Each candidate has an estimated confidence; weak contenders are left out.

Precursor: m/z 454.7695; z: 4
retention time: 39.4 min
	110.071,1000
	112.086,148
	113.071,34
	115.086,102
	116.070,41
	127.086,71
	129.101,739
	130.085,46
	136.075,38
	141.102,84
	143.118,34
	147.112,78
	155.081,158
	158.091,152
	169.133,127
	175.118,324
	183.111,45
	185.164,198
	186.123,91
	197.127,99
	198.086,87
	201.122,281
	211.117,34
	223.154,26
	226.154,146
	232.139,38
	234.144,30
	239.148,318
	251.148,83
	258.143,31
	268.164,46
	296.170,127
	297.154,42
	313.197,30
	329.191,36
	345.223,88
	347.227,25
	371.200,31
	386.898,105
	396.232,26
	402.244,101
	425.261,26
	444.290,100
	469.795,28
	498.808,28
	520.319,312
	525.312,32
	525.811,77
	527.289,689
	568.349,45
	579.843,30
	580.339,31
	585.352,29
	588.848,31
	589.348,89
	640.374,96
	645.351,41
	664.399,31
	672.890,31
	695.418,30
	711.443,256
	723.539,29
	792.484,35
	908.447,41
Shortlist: {"(cam)-VRVDIHTARPGIVIGR": 0.75, "something unlisted": 0.25}
Annotation: 110.071: immonium H, 112.086: immonium R-NH3, 127.086: internal PG-CO, 129.101: a1, 155.081: internal PG, 158.091: y1-NH3, 175.118: y1, 223.154: internal IH-CO, 232.139: y2, 251.148: internal IH, 268.164: internal PGI, 296.170: b2-NH3, 313.197: b2, 329.191: internal TAR, 345.223: y3, 371.200: internal RVD, 444.290: y4, 469.795: y9^2+, 520.319: y10^2+, 527.289: b4, 579.843: y11-H2O^2+, 580.339: y11-NH3^2+, 588.848: y11^2+, 640.374: b5, 711.443: y7

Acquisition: The sample was obtained from Streptomyces coelicolor A3(2). Sample details: strain: A3(2); material: 70S ribosome fraction; genotype: wild type; treatment: untreated. Proteins were digested with trypsin. Acquisition details: instrument Q Exactive, fragmentation HCD.